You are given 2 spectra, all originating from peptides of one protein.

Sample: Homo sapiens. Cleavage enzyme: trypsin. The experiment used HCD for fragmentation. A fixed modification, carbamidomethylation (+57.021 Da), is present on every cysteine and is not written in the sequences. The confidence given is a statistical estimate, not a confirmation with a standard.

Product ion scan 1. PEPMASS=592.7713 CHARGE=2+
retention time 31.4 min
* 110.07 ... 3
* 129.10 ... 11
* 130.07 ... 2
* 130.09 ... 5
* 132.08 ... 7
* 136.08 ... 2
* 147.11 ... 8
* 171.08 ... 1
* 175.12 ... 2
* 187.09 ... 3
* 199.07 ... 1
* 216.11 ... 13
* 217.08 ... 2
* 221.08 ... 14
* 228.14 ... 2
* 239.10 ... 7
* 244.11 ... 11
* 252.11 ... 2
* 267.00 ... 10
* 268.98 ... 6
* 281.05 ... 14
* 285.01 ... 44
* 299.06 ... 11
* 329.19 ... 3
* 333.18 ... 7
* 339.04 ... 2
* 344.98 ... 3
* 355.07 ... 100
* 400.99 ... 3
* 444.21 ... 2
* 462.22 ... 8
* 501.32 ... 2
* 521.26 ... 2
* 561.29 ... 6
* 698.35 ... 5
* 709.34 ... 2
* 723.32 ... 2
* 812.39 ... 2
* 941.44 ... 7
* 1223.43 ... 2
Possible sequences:
1. GWENHVEGQ[+0.9840]K | 99%
Peak identities: a2 216.11; y1-H2O 129.10; b2 244.11; y1 147.11; y4 462.22; y8 941.44; y3 333.18; y5 561.29; y6 698.35; y1-NH3 130.09; H immonium 110.07; y7 812.39; y4-H2O 444.21; b6 723.32

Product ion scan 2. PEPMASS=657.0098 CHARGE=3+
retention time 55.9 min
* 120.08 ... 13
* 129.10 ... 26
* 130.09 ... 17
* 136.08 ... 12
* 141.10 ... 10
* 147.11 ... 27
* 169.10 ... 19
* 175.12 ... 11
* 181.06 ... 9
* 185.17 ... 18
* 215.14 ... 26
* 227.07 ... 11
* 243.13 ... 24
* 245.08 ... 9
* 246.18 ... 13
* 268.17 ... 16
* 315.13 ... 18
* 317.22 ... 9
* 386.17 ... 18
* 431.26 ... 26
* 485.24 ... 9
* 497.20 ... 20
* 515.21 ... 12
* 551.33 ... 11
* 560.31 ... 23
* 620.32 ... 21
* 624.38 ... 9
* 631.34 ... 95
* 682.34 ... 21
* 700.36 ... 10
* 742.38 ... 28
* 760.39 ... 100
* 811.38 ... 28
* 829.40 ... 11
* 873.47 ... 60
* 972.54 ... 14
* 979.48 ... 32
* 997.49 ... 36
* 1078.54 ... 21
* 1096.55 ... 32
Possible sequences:
1. EDLDKVEPAVIEAQ[+0.9840]NAVK | 95%
2. EDLDKVEPAVIEAQN[+0.9840]AVK | 5%
Too few site-determining ions to place the modification firmly.
Peak identities (best match): y7 760.39; y6 631.34; y8 873.47; b9 997.49; b10 1096.55; b9-H2O 979.48; b7-H2O 811.38; y7-H2O 742.38; y1 147.11; y1-H2O 129.10; IE-CO internal 215.14; y4 431.26; IE internal 243.13; y5 560.31; b10-H2O 1078.54; b6-H2O 682.34; PA internal 169.10; AQ[+0.9840]NA internal 386.17; AQ[+0.9840]N internal 315.13; y1-NH3 130.09; PAV internal 268.17; y9 972.54; y2 246.18; b2-H2O 227.07; b7 829.40; b6 700.36; PA-CO internal 141.10; y3 317.22; b2 245.08

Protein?
Cytoplasmic dynein 1 heavy chain 1 (DYNC1H1, Q14204).